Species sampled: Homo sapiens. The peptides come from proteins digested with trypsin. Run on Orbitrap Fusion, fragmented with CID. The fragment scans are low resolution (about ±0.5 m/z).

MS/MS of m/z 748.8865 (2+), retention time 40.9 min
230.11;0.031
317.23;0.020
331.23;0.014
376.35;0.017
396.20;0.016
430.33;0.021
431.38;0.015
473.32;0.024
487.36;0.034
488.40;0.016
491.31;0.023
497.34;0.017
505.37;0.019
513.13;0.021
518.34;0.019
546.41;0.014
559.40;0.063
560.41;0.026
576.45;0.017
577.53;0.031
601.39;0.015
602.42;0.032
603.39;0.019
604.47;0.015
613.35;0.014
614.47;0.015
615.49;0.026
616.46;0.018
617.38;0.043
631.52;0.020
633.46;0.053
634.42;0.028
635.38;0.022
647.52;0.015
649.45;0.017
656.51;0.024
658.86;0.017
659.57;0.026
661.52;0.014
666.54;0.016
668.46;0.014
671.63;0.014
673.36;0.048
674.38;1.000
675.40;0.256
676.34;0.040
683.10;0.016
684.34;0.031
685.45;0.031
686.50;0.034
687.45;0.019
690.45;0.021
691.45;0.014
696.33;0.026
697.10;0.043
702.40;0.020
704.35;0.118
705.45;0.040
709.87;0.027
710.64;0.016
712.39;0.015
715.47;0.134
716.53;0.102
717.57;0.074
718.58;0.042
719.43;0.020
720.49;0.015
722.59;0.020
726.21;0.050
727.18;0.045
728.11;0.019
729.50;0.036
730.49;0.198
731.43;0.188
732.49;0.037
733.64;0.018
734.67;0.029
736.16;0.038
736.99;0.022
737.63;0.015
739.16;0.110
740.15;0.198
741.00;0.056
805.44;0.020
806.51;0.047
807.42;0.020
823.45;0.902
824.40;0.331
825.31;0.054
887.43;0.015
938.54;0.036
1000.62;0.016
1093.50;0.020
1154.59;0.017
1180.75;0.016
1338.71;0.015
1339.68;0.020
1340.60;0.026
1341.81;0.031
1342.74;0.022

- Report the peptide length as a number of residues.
  It contains 11 residues.

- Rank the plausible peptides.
  (+229.16)-SLEDPQTHANR
Assignment confidence: near certain, 99%

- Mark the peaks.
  [(430.33, "b2+"), (559.40, "b3+"), (560.41, "b3+ M+1"), (656.51, "b4-H2O+"), (674.38, "b4+"), (675.40, "b4+ M+1"), (740.15, "p-H2O++"), (805.44, "y7-H2O+"), (806.51, "y7-NH3+"), (807.42, "y7-NH3+ M+1"), (823.45, "y7+"), (824.40, "y7+ M+1"), (938.54, "y8+")]